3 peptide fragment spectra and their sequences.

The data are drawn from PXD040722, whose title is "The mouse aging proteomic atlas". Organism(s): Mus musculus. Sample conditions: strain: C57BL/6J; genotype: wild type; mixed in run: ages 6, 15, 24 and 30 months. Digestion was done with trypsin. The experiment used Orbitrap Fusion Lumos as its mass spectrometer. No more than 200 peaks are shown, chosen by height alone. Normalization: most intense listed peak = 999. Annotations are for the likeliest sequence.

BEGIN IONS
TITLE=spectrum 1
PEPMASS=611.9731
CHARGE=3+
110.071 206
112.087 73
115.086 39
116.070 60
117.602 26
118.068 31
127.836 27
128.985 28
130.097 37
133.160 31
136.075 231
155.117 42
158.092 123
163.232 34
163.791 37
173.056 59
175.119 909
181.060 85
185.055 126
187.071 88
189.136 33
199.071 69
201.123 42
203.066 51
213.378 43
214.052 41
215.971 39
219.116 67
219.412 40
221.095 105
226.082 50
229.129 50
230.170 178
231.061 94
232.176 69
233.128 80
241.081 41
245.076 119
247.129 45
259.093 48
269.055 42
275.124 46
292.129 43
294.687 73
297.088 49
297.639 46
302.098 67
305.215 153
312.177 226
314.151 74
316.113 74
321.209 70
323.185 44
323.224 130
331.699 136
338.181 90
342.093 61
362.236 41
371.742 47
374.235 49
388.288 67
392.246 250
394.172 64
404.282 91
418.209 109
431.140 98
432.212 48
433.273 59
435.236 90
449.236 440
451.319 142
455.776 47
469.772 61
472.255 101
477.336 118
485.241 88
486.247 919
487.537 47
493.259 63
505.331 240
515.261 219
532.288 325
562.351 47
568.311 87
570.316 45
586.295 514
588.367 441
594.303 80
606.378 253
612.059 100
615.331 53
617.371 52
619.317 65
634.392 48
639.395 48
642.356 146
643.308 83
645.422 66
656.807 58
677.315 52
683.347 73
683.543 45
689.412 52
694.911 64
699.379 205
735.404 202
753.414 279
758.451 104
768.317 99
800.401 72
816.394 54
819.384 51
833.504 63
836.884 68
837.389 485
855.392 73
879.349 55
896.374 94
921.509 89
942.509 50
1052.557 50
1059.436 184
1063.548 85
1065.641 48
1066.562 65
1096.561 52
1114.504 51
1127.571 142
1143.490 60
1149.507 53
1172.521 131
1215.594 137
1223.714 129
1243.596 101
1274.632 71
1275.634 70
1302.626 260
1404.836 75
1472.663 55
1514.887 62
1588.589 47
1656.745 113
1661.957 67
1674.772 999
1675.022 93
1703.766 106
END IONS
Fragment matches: 175.119 y1 +R, 338.181 y2 +Y, 435.236 y3 +P, 532.288 y4 +P, 619.317 y5 +S, 768.317 y6 +C[+45.9877], 896.374 y7 +Q, 1059.436 y8 +Y, 1172.521 y9 +I, 392.246 b1 +[+304.2071]-S, 331.699 b3^2 +NR, 469.772 b5^2 +IY, 1215.594 b7 +QC[+45.9877], 1302.626 b8 +S, 158.092 y1-NH3, 418.209 y3-NH3, 515.261 y4-NH3, 879.349 y7-NH3, 323.185 b3-NH3^2, 758.451 b4-NH3, 921.509 b5-NH3, 643.308 b8-NH3^2, 634.392 a3, 1274.632 a8, 431.140 int C[+45.9877]SPP, 112.087 imm R-NH3, 136.075 imm Y, 305.215 tag ion, 1275.634 a8+i
ID: [+304.2071]-SNRIYQC[+45.9877]SPPYR (prob. 90%)

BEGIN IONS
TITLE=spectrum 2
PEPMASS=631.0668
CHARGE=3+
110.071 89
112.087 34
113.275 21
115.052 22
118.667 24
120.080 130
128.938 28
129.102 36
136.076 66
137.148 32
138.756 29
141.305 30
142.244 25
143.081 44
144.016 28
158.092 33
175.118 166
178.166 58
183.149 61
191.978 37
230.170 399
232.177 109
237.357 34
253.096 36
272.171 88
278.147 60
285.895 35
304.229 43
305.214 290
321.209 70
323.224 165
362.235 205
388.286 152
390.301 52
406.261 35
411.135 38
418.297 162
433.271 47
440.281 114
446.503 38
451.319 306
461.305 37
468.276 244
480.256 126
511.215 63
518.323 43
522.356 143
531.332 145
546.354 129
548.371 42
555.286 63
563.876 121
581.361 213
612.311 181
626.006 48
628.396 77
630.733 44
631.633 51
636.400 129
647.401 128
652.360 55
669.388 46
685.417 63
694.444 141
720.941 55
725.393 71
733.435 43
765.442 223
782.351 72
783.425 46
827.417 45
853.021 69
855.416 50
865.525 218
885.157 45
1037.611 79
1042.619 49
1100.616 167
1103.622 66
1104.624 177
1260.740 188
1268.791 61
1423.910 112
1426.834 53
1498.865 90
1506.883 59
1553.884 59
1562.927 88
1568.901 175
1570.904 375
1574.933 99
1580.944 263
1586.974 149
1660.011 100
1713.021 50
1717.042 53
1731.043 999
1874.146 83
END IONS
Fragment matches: 451.319 y1 +K[TMTpro], 522.356 y2 +A, 636.400 y3 +N, 765.442 y4 +E, 1423.910 y7 +LIK[TMTpro], 468.276 b1 +[TMTpro]-Y, 581.361 b2 +L, 694.444 b3 +I, 563.876 b4^2 +K[TMTpro], 628.396 b5^2 +E, 685.417 b6^2 +N, 720.941 b7^2 +A, 647.401 y6-NH3^2, 440.281 a1, 136.076 imm Y, 305.214 tag ion
ID: [TMTpro]-YLIK[TMTpro]ENAK[TMTpro] (prob. 99%)
Modified residues: a TMTpro tag on the N-terminus, a TMTpro tag on K4 and a TMTpro tag on K8
Calculated monoisotopic mass: 1890.1760 Da

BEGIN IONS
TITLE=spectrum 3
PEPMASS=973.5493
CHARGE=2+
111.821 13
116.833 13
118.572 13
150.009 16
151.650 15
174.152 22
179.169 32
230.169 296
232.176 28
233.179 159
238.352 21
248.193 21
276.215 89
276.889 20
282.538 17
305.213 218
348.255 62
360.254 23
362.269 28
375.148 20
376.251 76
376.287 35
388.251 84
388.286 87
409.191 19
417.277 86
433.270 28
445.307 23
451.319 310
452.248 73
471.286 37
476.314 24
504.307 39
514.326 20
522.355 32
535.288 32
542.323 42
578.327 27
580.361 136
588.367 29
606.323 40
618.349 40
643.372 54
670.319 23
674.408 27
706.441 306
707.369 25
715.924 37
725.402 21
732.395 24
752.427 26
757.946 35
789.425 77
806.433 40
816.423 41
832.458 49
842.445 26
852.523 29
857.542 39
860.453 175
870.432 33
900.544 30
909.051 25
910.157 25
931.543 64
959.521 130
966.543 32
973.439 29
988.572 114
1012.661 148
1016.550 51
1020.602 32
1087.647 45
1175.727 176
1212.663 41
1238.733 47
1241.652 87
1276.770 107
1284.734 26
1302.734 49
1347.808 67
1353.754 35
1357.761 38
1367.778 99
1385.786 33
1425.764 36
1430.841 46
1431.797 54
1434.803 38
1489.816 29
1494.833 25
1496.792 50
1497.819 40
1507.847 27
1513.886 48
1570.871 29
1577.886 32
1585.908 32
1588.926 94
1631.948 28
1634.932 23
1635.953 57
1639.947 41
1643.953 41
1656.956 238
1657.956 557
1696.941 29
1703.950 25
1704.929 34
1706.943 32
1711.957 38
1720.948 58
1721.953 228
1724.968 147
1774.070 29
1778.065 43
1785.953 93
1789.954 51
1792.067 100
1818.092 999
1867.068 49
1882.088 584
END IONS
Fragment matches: 451.319 y1 +K[TMTpro], 580.361 y2 +E, 1012.661 y3 +K[TMTpro], 1175.727 y4 +Y, 588.367 y4^2, 1276.770 y5 +T, 1347.808 y6 +A, 674.408 y6^2, 1494.833 y7 +M[Oxidation], 452.248 b1 +[TMTpro]-M[Oxidation], 670.319 b3 +M[Oxidation]A, 1430.841 y7-CH4SO, 535.288 b2-CH4SO, 606.323 b3-CH4SO, 707.369 b4-CH4SO, 870.432 b5-CH4SO, 1302.734 b6-CH4SO, 305.213 tag ion
ID: [TMTpro]-M[Oxidation]M[Oxidation]ATYK[TMTpro]EK[TMTpro] (prob. 90%)
Modified residues: a TMTpro tag on the N-terminus, oxidation on M1, oxidation on M2, a TMTpro tag on K6 and a TMTpro tag on K8
Calculated monoisotopic mass: 1945.0834 Da